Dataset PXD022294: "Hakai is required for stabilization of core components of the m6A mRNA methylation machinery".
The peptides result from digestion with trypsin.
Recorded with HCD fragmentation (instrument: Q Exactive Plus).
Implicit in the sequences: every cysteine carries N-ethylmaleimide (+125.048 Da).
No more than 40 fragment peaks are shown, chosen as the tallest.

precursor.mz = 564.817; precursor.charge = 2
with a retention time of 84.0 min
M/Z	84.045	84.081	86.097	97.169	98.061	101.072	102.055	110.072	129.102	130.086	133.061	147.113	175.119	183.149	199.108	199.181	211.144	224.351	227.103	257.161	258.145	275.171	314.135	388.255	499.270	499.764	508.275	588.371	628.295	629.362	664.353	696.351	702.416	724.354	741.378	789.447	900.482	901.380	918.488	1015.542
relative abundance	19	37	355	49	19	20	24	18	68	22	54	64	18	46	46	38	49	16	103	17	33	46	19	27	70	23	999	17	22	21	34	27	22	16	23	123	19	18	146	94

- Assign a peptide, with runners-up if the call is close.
  IPESNSLLQK - 0.99

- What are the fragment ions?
  - immonium E-H2O, 84.045
- immonium K-NH3, 84.081
- immonium L/I, 86.097
- immonium Q, 101.072
- immonium E, 102.055
- y1-H2O, 129.102
- y1-NH3, 130.086
- y1, 147.113
- a2, 183.149
- internal PE-CO, 199.108
- b2, 211.144
- internal PE, 227.103
- y2-H2O, 257.161
- y2-NH3, 258.145
- y2, 275.171
- internal PES, 314.135
- y3, 388.255
- y9-H2O(2+), 499.270
- y9-NH3(2+), 499.764
- y9(2+), 508.275
- y5, 588.371
- b6, 628.295
- y6, 702.416
- b7-NH3, 724.354
- b7, 741.378
- y7, 789.447
- y8-H2O, 900.482
- y8, 918.488
- y9, 1015.542

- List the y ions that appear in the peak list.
  y1, y2, y3, y5, y6, y7, y8 and y9.

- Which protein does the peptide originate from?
  Secretory 24AB, isoform A (Sec24AB, A1Z813), residues 474 to 483; the same sequence is also encoded elsewhere (other genes: 1).

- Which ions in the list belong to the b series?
  b2, b6 and b7.

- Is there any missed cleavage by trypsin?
  None present.